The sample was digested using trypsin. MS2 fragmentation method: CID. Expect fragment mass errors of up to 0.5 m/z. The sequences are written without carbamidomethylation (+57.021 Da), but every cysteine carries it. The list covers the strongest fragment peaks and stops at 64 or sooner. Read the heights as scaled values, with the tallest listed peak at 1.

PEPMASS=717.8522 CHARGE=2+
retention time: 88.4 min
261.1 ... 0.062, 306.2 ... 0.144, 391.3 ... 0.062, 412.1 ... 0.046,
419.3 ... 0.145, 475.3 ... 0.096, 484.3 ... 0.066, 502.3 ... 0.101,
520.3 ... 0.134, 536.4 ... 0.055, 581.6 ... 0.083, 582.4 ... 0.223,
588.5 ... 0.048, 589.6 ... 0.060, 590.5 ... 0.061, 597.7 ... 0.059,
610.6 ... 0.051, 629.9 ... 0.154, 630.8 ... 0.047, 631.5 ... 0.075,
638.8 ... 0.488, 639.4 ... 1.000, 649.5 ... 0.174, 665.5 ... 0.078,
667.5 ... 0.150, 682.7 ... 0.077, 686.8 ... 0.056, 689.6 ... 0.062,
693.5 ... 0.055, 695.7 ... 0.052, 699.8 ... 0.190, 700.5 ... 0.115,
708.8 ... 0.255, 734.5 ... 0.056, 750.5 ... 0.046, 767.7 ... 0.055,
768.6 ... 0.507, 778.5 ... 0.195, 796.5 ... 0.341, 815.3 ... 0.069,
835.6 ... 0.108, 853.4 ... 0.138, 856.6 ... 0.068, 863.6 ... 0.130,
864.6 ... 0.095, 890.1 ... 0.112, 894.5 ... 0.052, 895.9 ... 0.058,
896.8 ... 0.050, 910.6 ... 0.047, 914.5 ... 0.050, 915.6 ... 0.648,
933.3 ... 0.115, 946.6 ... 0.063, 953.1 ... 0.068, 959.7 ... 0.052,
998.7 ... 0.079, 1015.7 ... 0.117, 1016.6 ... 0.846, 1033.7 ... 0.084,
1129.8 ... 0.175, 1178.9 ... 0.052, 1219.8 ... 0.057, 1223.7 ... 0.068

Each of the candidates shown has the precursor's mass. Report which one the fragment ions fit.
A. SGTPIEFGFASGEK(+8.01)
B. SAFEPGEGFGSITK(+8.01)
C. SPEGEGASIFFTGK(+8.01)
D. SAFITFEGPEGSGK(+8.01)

D (SAFITFEGPEGSGK(+8.01)). b and y ions matched in the spectrum: 0 for A, 4 for B, 1 for C and 14 for D.

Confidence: high
Ions assigned: y6 (582.4) | y7 (639.4) | y8 (768.6) | y9 (915.6) | y10 (1016.6) | y11 (1129.8) | y12++ (638.8) | b3 (306.2) | b4 (419.3) | b5 (520.3) | b6 (667.5) | b7 (796.5) | b8 (853.4) | b12 (1223.7) | y8-H2O (750.5) | y10-H2O (998.7) | y12-H2O++ (629.9) | b5-H2O (502.3) | b6-H2O (649.5) | b7-H2O (778.5) | b8-H2O (835.6) | a4 (391.3) | precursor-H2O++ (708.8)